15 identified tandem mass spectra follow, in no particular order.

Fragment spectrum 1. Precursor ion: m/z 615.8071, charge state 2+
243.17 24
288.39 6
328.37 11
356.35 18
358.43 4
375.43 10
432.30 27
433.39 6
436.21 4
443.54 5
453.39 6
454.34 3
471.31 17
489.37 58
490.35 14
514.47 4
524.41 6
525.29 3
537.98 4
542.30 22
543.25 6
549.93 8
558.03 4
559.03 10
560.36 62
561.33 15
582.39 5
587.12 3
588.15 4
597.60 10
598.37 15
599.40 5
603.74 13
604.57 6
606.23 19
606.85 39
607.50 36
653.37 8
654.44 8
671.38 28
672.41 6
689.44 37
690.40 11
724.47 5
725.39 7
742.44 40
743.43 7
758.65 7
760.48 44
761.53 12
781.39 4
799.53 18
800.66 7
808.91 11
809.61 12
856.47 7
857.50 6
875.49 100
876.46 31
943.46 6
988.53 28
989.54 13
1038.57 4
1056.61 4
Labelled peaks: b3 = 243.17; y2 = 288.39; a4 = 328.37; b4 = 356.35; y3 = 375.43; y4 = 432.30; y4 13C = 433.39; b5-H2O = 453.39; b5 = 471.31; y5 = 489.37; y5 13C = 490.35; b6-H2O = 524.41; b6 = 542.30; b6 13C = 543.25; y11-H2O(2+) = 549.93; y11(2+) = 559.03; y6 = 560.36; y6 13C = 561.33; p-H2O(2+) = 606.85; b7-H2O = 653.37; b7-NH3 = 654.44; b7 = 671.38; y7 = 689.44; y7 13C = 690.40; b8-H2O = 724.47; b8-NH3 = 725.39; b8 = 742.44; y8 = 760.48; y8 13C = 761.53; b9-H2O = 781.39; b9 = 799.53; b9 13C = 800.66; b10 = 856.47; y9 = 875.49; y9 13C = 876.46; b11 = 943.46; y10 = 988.53; y10 13C = 989.54; b12-H2O = 1038.57; b12 = 1056.61
Ranked matches:
- GGQIDAEAGGSLR (confidence 99%)
Mods: none

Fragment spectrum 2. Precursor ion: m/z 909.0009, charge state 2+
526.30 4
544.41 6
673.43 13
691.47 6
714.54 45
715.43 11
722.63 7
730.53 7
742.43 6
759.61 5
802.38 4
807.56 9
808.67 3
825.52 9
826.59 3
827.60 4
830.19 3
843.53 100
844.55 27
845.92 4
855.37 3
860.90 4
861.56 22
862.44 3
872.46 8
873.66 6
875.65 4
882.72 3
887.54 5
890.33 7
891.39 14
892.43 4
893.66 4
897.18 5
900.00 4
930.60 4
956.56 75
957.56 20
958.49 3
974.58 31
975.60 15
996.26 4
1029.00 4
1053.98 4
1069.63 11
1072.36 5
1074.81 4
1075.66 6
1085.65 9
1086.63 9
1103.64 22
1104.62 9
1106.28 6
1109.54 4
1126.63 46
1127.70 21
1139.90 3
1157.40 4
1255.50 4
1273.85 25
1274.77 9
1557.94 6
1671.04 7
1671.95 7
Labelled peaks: b5-H2O = 526.30; b5 = 544.41; b6-H2O = 673.43; b6 = 691.47; y6 = 714.54; y6 13C = 715.43; b7-H2O = 730.53; y7-H2O = 825.52; y7-H2O 13C = 826.59; y7 = 843.53; y7 13C = 844.55; b8 = 861.56; b8 13C = 862.44; p-H2O(2+) = 900.00; y8 = 956.56; y8 13C = 957.56; b9 = 974.58; b9 13C = 975.60; y9 = 1069.63; a10 = 1075.66; b10-H2O = 1085.65; b10 = 1103.64; b10 13C = 1104.62; y10 = 1126.63; y10 13C = 1127.70; y11 = 1273.85; y11 13C = 1274.77; b14 = 1557.94; b15 = 1671.04; b15 13C = 1671.95
Ranked matches:
- TLTDLFGLIEPEDLIK (confidence 99%)
Mods: none

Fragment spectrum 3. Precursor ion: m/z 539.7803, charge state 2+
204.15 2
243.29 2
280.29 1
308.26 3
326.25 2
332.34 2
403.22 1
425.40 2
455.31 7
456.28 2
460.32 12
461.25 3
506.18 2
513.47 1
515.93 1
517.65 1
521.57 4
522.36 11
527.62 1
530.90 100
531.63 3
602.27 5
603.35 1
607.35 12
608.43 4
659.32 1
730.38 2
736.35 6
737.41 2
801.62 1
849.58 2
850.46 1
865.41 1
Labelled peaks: y2 = 204.15; y3 = 332.34; b4-NH3 = 455.31; b4-NH3 13C = 456.28; y5 = 460.32; y5 13C = 461.25; p-H2O(2+) = 530.90; b5-NH3 = 602.27; b5-NH3 13C = 603.35; y6 = 607.35; y6 13C = 608.43; y7 = 736.35; y7 13C = 737.41; y8 = 849.58; y8 13C = 850.46
Ranked matches:
- QTIEFGAQGK (confidence 99%)
Mods: none

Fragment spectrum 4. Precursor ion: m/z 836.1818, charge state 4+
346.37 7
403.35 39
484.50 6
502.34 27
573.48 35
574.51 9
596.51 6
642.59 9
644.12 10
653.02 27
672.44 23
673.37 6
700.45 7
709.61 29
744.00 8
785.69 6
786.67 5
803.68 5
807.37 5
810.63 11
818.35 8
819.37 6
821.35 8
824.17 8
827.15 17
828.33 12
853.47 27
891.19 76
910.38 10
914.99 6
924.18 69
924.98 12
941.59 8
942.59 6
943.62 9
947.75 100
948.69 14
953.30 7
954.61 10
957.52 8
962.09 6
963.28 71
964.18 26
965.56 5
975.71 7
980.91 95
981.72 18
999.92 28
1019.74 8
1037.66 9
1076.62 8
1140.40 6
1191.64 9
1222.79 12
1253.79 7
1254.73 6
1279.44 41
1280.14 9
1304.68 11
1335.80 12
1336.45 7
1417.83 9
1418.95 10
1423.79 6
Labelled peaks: y4 = 403.35; y5 = 502.34; y6 = 573.48; y6 13C = 574.51; b11(2+) = 596.51; y20(3+) = 642.59; b12(2+) = 653.02; y7 = 672.44; y7 13C = 673.37; b13(2+) = 709.61; y25(3+) = 803.68; b25(3+) = 853.47; b26(3+) = 891.19; b27(3+) = 924.18; b28(3+) = 947.75; y20(2+) = 963.28; b29(3+) = 980.91; y30(3+) or b30(3+) = 999.92; y21(2+) = 1019.74; b20(2+) or b31(3+) = 1037.66; b11 = 1191.64; b24(2+) = 1222.79; b25(2+) = 1279.44; b12 = 1304.68; b26(2+) = 1335.80; b13 = 1417.83; b13 13C = 1418.95
Ranked matches:
- SEEEKTTESGLIIPGSASEKPSEGIIVAVGNGR (confidence 90%)
Mods: none

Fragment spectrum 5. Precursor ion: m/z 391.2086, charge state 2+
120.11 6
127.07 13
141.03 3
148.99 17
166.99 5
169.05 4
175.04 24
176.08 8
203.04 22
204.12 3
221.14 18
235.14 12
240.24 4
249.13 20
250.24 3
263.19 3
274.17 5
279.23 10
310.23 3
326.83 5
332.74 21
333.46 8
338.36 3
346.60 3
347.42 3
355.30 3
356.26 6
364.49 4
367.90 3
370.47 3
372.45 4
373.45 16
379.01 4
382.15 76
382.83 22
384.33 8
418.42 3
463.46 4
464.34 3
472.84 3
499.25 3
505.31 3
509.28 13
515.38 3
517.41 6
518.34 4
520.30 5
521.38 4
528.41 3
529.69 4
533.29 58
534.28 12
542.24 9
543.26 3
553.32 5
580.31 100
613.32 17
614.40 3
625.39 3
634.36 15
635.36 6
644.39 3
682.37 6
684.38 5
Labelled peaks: a2 = 221.14; b2 = 249.13; p-H2O(2+) = 382.15; y4 = 418.42; y5-H2O = 515.38; y5 = 533.29; y5 13C = 534.28; y6 = 634.36
Ranked matches:
- FTDTIGK (confidence 95%)
Mods: none

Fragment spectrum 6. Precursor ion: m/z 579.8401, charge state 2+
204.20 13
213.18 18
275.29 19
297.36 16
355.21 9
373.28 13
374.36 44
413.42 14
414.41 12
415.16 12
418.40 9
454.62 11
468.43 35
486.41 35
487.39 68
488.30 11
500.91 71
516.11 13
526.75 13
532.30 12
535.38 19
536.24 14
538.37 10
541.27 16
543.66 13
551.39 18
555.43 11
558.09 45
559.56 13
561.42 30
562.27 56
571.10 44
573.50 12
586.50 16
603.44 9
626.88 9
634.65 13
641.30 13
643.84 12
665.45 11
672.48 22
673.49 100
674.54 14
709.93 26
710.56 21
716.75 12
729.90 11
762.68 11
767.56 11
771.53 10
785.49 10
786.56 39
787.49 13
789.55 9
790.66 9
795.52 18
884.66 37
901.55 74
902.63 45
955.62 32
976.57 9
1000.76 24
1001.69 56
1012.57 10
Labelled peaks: y2 = 204.20; y3 = 275.29; b4-H2O = 355.21; b4 = 373.28; y4 = 374.36; b5-H2O = 468.43; b5 = 486.41; y5 = 487.39; y5 13C = 488.30; y10(2+) = 500.91; b6-H2O = 555.43; p-H2O(2+) = 571.10; b6 = 573.50; y6 = 586.50; b7 = 672.48; y7 = 673.49; y7 13C = 674.54; b8-H2O = 767.56; b8 = 785.49; y8 = 786.56; y8 13C = 787.49; b9 = 884.66; y9 = 901.55; y9 13C = 902.63; b10 = 955.62; y10 = 1000.76
Ranked matches:
- SAVDLSVIVAGK (confidence 99%)
Mods: none

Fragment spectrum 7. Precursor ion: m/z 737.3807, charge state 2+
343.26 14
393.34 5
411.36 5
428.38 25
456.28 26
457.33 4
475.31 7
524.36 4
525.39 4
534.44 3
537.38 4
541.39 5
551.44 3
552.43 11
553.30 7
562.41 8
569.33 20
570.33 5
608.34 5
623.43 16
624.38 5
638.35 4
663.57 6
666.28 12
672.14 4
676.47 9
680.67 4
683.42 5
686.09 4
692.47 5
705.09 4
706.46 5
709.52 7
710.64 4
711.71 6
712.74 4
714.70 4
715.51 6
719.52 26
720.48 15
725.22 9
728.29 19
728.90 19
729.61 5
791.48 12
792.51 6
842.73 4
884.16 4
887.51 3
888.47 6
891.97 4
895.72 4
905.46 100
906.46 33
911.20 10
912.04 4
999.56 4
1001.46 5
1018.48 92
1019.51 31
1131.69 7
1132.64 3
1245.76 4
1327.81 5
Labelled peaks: b3 = 343.26; a4 = 428.38; b4 = 456.28; y5 = 475.31; a5 = 541.39; b5-H2O = 551.44; b5-NH3 = 552.43; y6 = 562.41; b5 = 569.33; b5 13C = 570.33; y12(2+) = 623.43; b6-NH3 = 666.28; y7 = 676.47; b6 = 683.42; p-H2O(2+) = 728.29; y8 = 791.48; y8 13C = 792.51; y9-H2O = 887.51; y9-NH3 = 888.47; y9 = 905.46; y9 13C = 906.46; b9 = 999.56; y10-NH3 = 1001.46; y10 = 1018.48; y10 13C = 1019.51; y11 = 1131.69; y11 13C = 1132.64; y12 = 1245.76; b13 = 1327.81
Ranked matches:
- LDNIINDNSGSLAK (confidence 99%)
Mods: none

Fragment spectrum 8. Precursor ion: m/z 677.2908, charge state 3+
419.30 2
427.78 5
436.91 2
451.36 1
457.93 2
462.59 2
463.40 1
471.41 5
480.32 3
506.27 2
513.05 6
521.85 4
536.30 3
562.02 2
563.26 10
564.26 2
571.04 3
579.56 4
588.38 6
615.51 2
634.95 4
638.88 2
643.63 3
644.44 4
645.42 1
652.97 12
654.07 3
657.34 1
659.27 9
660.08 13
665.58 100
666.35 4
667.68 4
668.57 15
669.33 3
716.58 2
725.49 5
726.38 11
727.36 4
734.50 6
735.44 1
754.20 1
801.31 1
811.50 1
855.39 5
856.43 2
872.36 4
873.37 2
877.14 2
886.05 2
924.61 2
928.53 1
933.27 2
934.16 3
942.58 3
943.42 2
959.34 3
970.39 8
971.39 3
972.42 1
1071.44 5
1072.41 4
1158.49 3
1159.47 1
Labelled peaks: b10(2+) = 480.32; y9(2+) = 536.30; y5 = 563.26; y5 13C = 564.26; b12(2+) = 588.38; b13(2+) = 652.97; a7 = 659.27; y6 = 726.38; y6 13C = 727.36; y7 = 855.39; y7 13C = 856.43; b9 = 872.36; b9 13C = 873.37; b10 = 959.34; y8 = 970.39; y8 13C = 971.39; y9 = 1071.44; y9 13C = 1072.41; y10 = 1158.49; y10 13C = 1159.47
Ranked matches:
- GTGNHGYNASTDEYGDMLK (confidence 99%)
Mods: none

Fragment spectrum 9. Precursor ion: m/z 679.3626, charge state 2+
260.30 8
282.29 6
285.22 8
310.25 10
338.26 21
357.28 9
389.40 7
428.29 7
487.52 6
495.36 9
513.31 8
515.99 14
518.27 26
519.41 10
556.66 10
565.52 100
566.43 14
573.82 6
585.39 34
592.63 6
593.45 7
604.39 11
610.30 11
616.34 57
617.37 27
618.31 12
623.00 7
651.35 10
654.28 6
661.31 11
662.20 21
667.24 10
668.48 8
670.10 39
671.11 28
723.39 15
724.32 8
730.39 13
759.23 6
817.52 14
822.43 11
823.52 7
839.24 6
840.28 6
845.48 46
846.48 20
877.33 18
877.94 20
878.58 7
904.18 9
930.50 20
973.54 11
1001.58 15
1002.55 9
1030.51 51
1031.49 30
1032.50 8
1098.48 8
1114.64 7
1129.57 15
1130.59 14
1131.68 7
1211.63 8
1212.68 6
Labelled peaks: y2 = 260.30; b3-H2O = 310.25; y3 = 389.40; b5-H2O = 495.36; b5 = 513.31; y9(2+) = 515.99; y4 = 518.27; y4 13C = 519.41; y10(2+) = 565.52; b6-H2O = 610.30; y5 = 617.37; y5 13C = 618.31; p-H2O(2+) = 670.10; b7-H2O = 723.39; y6 = 730.39; b8-H2O = 822.43; b8 = 840.28; y7 = 845.48; y7 13C = 846.48; y8 = 973.54; y9 = 1030.51; y9 13C = 1031.49; b10 = 1098.48; y10 = 1129.57
Ranked matches:
- EVVGQDIVEELK (confidence 99%)
Mods: none

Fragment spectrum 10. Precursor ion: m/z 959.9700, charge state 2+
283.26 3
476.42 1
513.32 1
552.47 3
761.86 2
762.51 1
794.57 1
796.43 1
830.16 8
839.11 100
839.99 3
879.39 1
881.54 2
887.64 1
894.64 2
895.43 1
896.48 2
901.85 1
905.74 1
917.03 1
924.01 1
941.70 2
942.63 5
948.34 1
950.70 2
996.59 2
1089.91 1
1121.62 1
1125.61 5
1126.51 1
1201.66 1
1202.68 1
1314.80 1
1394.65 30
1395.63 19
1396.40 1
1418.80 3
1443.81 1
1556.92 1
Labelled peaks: y13(2+) = 761.86; y15-H2O(2+) = 830.16; y15(2+) = 839.11; y7 = 881.54; y9 = 1125.61; y9 13C = 1126.51; y12 = 1394.65; y12 13C = 1395.63
Ranked matches:
- IEPGKPGDEDLYELSEK (confidence 99%)
Mods: none

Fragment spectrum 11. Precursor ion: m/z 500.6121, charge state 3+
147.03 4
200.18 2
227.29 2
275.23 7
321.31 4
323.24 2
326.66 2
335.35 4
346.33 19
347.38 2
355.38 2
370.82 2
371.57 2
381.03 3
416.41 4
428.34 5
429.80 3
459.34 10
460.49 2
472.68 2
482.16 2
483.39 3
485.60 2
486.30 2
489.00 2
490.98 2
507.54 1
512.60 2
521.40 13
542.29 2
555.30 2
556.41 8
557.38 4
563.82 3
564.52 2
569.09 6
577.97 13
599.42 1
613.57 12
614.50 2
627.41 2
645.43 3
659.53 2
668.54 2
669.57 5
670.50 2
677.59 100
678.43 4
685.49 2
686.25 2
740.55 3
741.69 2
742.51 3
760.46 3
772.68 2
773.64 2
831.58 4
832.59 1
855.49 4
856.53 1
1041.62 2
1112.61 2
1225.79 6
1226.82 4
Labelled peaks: y1 = 147.03; y2 = 275.23; b6(2+) = 335.35; y3 = 346.33; b7(2+) = 370.82; y6(2+) = 381.03; y7(2+) = 416.41; b8(2+) = 428.34; y4 = 459.34; y4 13C = 460.49; b9(2+) = 521.40; b5 = 556.41; b10-H2O(2+) = 569.09; b10(2+) = 577.97; b11(2+) = 613.57; y5 = 645.43; b12-H2O(2+) = 668.54; b6 = 669.57; b6 13C = 670.50; b12(2+) = 677.59; b7 = 740.55; b7 13C = 741.69; y6-H2O = 742.51; y6 = 760.46; y7 = 831.58; y7 13C = 832.59; b8 = 855.49; b8 13C = 856.53; b9 = 1041.62; b11 = 1225.79; b11 13C = 1226.82
Ranked matches:
- GKEQIIADWLAKQ (confidence 99%)
Mods: none

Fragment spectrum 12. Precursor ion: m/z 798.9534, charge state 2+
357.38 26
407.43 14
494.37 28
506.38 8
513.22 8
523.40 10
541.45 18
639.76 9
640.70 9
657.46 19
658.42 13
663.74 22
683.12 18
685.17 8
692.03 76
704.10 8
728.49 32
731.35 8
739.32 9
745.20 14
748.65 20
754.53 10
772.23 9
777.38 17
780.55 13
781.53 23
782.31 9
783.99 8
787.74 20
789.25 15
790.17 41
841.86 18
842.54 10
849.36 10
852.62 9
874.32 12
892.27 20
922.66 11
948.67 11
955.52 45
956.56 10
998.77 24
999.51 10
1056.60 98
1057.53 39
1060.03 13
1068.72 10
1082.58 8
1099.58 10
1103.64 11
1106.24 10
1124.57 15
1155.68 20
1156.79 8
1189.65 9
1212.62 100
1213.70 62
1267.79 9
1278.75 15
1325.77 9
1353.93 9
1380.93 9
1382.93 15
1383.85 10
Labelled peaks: a4 = 357.38; y4 = 494.37; a6 = 513.22; b6-H2O = 523.40; b6 = 541.45; y5 = 657.46; y12(2+) = 663.74; y13(2+) = 692.03; y6 = 728.49; y14(2+) = 748.65; p-H2O(2+) = 790.17; b9-NH3 = 852.62; b10-H2O = 922.66; y8 = 955.52; y8 13C = 956.56; y9 = 1056.60; y9 13C = 1057.53; b11 = 1103.64; y10 = 1155.68; y10 13C = 1156.79; y11 = 1212.62; y11 13C = 1213.70; y12 = 1325.77; y13 = 1382.93; y13 13C = 1383.85
Ranked matches:
- TLGIGVTNLAYYLAK (confidence 99%)
Mods: none

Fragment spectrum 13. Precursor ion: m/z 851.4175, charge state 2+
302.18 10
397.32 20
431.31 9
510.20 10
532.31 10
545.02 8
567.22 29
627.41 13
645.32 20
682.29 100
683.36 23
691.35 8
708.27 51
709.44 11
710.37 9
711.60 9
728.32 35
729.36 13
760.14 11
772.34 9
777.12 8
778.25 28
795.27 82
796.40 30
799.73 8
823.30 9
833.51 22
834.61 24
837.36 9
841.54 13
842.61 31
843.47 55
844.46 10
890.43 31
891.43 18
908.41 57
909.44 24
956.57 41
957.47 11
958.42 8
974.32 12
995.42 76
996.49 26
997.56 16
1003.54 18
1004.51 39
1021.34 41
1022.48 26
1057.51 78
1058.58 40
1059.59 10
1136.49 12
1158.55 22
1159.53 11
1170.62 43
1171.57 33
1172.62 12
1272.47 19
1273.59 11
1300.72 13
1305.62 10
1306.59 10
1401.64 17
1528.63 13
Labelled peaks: b3 = 302.18; y3 = 397.32; y4 = 510.20; b5 = 532.31; b6-H2O = 627.41; b6 = 645.32; y6 = 728.32; y6 13C = 729.36; b8-H2O = 841.54; p-H2O(2+) = 842.61; y7 = 843.47; y7 13C = 844.46; y8 = 956.57; y8 13C = 957.47; b9 = 974.32; y9 = 1057.51; y9 13C = 1058.58; y10 = 1170.62; y10 13C = 1171.57; b12 = 1305.62
Ranked matches:
- VSDTEITLDSMLSYK (confidence 99%)
Mods: none

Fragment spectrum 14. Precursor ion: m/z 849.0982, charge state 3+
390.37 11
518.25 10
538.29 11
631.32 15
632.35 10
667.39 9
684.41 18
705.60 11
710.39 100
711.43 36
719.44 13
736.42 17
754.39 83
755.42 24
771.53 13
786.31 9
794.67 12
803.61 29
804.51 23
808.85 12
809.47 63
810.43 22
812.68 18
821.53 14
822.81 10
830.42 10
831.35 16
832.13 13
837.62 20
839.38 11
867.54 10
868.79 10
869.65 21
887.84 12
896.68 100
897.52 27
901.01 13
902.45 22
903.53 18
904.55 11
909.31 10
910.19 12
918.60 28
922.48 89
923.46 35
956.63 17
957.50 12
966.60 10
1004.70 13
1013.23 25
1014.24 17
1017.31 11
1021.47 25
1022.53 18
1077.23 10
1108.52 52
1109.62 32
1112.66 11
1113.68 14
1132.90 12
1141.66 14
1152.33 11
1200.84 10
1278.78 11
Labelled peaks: y4 = 538.29; y6 = 710.39; y6 13C = 711.43; b13(2+) = 719.44; b6-H2O = 736.42; b6 = 754.39; b6 13C = 755.42; y7 = 809.47; y7 13C = 810.43; b15(2+) = 812.68; y17(2+) = 896.68; b17(2+) = 918.60; y8 = 922.48; y8 13C = 923.46; b19(2+) = 1004.70; y9 or y19(2+) = 1021.47; y10 = 1108.52; y10 13C = 1109.62; y12 = 1278.78
Ranked matches:
- LDKFSYPSSNQGLSVLVGDYLDK (confidence 90%)
Mods: none

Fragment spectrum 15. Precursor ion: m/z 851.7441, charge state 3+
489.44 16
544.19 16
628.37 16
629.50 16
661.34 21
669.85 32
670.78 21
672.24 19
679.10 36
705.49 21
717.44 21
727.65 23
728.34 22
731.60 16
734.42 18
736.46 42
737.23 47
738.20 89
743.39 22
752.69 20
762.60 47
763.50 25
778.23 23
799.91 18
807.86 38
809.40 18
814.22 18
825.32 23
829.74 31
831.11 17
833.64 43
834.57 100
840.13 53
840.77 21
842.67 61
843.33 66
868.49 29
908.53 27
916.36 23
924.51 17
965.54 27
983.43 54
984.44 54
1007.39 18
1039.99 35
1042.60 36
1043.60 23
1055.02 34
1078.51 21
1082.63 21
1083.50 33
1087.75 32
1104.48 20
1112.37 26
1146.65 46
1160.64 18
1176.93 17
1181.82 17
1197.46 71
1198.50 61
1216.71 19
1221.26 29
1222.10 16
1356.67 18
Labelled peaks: b12(2+) = 629.50; b13(2+) = 679.10; y6 = 705.49; y13(2+) = 734.42; b14(2+) = 736.46; y22(3+) = 814.22; b16-H2O(2+) = 834.57; b16(2+) = 843.33; y7 = 868.49; y8 = 983.43; b19(2+) = 1039.99; y19(2+) = 1055.02; y9 = 1082.63; b21(2+) = 1146.65; y21(2+) = 1176.93; y10 = 1197.46; y10 13C = 1198.50; b13 = 1356.67
Ranked matches:
- ISEDGTKLELNGVDVDYETNVDK (confidence 99%)
Mods: none

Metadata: Organisms in this study: Bathymodiolus thermophilus and Bathymodiolus azoricus. Sample details: material: gill tissue. Proteolytic enzyme: trypsin. Fragment m/z values are accurate only to about 0.5.